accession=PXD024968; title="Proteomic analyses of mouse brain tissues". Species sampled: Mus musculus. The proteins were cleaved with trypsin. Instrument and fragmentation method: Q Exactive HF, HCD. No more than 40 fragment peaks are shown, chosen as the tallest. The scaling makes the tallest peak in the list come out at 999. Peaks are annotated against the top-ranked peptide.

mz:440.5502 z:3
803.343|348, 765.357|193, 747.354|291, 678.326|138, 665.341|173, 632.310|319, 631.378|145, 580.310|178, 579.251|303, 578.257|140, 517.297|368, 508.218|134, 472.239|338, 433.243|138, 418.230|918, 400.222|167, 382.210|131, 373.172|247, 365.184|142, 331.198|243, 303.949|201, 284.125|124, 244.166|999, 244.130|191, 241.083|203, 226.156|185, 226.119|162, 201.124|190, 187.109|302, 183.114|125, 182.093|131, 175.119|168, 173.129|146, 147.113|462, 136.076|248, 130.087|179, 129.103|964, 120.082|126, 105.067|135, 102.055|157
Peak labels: 147.113 = y1 +K, 244.166 = y2 +P, 331.198 = y3 +S, 418.230 = y4 +S, 517.297 = y5 +V, 747.354 = y7 +DD, 244.130 = b2 +DK, 373.172 = b3 +E, 472.239 = b4 +V, 803.343 = b7 +TDD, 129.103 = y1-H2O, 130.087 = y1-NH3, 226.156 = y2-H2O, 400.222 = y4-H2O, 226.119 = b2-H2O, 578.257 = b11-H2O++, 173.129 = int(VT-CO), 183.114 = int(VT-H2O), 187.109 = int(VS), 201.124 = int(VT), 102.055 = immonium E
First choice: DKEVTDDVSSPK - 99%
Formula: C54H90N14O24 | Calculated monoisotopic mass: 1318.6252 Da | Mass error: +2.7 ppm | Intensity explained: 68% | Bond coverage: 9 of 11 | From protein: Triadin (Trdn, E9Q9K5) | Observed mass: 1318.629 Da